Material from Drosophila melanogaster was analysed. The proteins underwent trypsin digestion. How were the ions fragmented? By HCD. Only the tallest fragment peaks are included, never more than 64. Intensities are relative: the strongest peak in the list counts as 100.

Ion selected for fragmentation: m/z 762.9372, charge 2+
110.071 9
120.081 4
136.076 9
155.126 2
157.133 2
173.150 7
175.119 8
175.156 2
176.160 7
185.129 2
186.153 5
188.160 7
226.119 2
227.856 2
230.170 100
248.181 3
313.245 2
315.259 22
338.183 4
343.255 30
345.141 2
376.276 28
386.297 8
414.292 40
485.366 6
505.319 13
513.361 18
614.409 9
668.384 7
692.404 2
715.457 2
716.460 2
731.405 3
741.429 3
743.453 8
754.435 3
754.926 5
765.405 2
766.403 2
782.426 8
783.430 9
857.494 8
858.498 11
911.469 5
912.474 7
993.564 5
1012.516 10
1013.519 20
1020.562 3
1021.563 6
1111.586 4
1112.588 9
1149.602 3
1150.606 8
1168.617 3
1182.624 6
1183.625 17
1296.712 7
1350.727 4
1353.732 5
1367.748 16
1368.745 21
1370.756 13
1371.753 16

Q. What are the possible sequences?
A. (+229.16)-LAVTENYEK(+229.16)
Reliability: 99%

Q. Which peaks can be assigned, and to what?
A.
376.276 y1
505.319 y2
668.384 y3
782.426 y4
911.469 y5
1012.516 y6
1111.586 y7
1182.624 y8
343.255 b1
414.292 b2
513.361 b3
614.409 b4
743.453 b5
857.494 b6
1020.562 b7
1149.602 b8
765.405 y4-NH3
315.259 a1
386.297 a2
485.366 a3
715.457 a5
345.141 internal-TEN
136.076 immonium Y
230.170 intact tag

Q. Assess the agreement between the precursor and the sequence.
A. The m/z calculates to 762.9373, so the error is -0.2 ppm.

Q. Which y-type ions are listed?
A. y1, y2, y3, y4, y5, y6, y7 and y8.

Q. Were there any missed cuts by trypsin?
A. Missed cleavages: none.